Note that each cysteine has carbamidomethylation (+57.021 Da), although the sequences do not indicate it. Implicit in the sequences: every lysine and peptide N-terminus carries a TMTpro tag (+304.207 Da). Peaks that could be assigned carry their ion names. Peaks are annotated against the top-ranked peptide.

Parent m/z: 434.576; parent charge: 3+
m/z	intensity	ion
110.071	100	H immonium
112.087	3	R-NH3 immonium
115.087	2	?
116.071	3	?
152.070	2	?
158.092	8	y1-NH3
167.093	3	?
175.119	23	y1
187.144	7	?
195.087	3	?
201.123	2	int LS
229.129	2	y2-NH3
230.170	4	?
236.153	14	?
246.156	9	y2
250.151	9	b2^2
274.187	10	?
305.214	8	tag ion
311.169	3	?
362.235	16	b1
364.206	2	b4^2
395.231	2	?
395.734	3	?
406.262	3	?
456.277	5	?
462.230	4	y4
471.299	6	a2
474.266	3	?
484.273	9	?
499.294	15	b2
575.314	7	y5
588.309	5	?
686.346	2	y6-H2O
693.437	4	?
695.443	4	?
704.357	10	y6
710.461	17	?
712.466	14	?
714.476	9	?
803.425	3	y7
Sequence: GHVELSEAR - confident
PTMs: only the fixed ones | Formula: C49[13C]7H93N15[15N]2O18 | Calculated mass: 1300.7060 Da | Explained intensity: 64% | Bond coverage: 7 of 8 | Protein match: Zinc finger CCCH-type antiviral protein 1-like (ZC3HAV1L, Q96H79) | Protein positions: 28-36

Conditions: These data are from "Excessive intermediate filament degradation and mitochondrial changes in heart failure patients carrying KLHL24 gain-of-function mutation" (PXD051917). The sample was prepared from Homo sapiens. The study asks how a gain-of-function mutation in the ubiquitin ligase adaptor KLHL24 causes heart failure. It compares patient-derived induced pluripotent stem cell cardiomyocytes carrying the mutation with gene-repaired isogenic controls by TMT proteomics, and patient left ventricle tissue with control tissue by label-free proteomics. Enzymatic digestion was performed using trypsin. Mass spectrometer: Orbitrap Exploris 480. Fragmentation method: HCD.